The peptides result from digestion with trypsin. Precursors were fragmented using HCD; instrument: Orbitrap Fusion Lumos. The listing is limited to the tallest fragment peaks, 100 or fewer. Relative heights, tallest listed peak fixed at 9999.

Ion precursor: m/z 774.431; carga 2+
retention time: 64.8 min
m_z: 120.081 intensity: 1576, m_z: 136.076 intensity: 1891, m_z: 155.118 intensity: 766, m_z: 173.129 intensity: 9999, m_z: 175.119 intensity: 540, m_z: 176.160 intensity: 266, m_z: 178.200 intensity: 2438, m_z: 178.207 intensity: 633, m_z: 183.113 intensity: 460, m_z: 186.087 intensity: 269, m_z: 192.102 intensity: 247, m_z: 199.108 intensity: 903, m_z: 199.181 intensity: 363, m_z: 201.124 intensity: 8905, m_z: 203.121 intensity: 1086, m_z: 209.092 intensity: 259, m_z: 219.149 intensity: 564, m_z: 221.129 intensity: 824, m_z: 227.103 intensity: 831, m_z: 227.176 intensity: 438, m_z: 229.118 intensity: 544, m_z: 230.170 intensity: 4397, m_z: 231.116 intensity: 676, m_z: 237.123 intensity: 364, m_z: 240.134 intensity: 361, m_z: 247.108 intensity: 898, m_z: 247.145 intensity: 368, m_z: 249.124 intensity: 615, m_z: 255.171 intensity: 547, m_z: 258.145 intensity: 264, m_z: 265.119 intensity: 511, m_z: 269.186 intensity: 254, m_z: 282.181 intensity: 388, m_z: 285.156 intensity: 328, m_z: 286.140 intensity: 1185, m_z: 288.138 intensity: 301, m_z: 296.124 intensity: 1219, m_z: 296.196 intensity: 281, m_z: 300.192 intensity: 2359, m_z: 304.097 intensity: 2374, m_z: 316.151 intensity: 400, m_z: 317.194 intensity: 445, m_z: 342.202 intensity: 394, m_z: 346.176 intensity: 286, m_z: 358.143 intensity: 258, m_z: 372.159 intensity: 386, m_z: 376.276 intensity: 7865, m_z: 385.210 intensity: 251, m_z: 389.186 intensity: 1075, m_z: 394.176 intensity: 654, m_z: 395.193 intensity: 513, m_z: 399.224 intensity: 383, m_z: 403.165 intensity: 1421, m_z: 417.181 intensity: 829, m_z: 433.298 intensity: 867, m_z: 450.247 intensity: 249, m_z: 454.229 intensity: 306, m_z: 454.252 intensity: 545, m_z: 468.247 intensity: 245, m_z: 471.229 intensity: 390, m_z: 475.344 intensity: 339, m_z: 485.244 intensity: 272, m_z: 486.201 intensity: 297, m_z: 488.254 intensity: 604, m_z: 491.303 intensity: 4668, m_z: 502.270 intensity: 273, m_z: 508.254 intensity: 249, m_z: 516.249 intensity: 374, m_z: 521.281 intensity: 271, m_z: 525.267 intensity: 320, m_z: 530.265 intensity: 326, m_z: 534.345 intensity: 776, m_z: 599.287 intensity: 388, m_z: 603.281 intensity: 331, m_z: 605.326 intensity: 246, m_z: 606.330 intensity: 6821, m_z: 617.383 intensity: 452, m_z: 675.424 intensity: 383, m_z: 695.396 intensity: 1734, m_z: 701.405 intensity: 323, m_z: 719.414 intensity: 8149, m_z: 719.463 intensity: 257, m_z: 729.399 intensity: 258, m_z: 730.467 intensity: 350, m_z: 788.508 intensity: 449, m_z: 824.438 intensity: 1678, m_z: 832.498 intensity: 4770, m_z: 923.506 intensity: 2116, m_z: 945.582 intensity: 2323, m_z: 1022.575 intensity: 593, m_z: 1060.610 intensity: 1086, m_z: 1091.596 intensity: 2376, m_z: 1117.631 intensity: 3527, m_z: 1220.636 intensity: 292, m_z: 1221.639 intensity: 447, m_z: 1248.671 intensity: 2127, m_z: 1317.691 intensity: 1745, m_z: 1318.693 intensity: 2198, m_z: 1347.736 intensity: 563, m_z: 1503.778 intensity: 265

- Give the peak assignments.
  376.276 y1
491.303 y2
606.330 y3
719.414 y4
832.498 y5
945.582 y6
1060.610 y7
1117.631 y8
1248.671 y9
1347.736 y10
201.124 b2
300.192 b3
488.254 b5
603.281 b6
701.405 y4-H2O
183.113 b2-H2O
282.181 b3-H2O
173.129 a2
199.181 internal LL-CO
203.121 internal VM-CO
227.176 internal LL
229.118 internal DL
231.116 internal VM
286.140 internal GDL
288.138 internal VMG
304.097 internal MGD
342.202 internal DLL
399.224 internal GDLL
403.165 internal VMGD
417.181 internal MGDL
230.170 tag ion

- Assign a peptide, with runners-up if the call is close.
  TVVMGDLLIDDK[+229.1629]
Conf.: very high

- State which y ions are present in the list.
  y1, y2, y3, y4, y5, y6, y7, y8, y9 and y10.

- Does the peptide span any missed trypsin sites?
  None.

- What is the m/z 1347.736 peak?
  The peak at m/z 1347.736 is the ion y10, which here means the last 10 residues (VMGDLLIDDK), charge 1+.

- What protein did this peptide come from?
  5'(3')-deoxyribonucleotidase, cytosolic type (Nt5c, Q9JM14), residues 137 to 148.